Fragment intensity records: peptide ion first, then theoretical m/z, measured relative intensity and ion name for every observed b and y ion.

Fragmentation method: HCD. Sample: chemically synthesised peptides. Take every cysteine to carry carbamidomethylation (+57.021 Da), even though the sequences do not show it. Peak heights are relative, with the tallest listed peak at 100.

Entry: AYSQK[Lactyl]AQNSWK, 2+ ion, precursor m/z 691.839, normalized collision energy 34
733.36;100% y6
933.48;84% y7
1148.57;60% y9
235.11;40% b2
534.27;33% y4
662.33;33% y5
147.11;28% y1
420.22;21% y3
333.19;16% y2
1061.54;13% y8
322.14;8% b3
650.31;5% b5
721.35;4% b6
574.79;4% y9^2+
467.24;2% y7^2+

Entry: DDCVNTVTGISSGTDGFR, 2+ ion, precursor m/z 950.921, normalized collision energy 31
1097.52;100% y11
826.37;78% y8
379.21;64% y3
391.09;52% b3
175.12;46% y1
996.47;42% y10
739.34;29% y7
1196.59;27% y12
1411.68;27% y14
1297.64;20% y13
939.45;18% y9
652.30;13% y6
490.16;10% b4
804.32;9% b7
322.19;8% y2
1510.75;8% y15
905.37;7% b8
595.28;5% y5
231.06;5% b2
705.25;5% b6
604.20;5% b5
755.88;5% y15^2+
494.24;3% y4
549.26;1% y11^2+
470.23;1% y9^2+
706.34;1% y14^2+

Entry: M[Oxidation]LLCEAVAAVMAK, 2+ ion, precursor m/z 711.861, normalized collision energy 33
261.13;100% b2
374.21;94% b3
760.44;49% y8
590.33;46% y6
889.48;44% y9
349.19;42% y3
448.26;28% y4
689.40;26% y7
519.30;25% y5
218.15;23% y2
147.11;17% y1

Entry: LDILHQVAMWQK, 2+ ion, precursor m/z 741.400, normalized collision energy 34
1027.51;100% y8
720.40;84% b6
890.51;78% b8
342.20;77% b3
1021.55;73% b9
229.12;61% b2
514.26;54% y8^2+
147.11;51% y1
762.40;50% y6
663.33;50% y5
461.25;50% y3
819.47;49% b7
592.35;40% b5
275.17;37% y2
592.29;31% y4
1140.60;24% y9
627.34;20% y10^2+
1207.63;18% b10
570.80;14% y9^2+
1253.68;7% y10
1335.69;6% b11
445.76;6% b8^2+
455.29;4% b4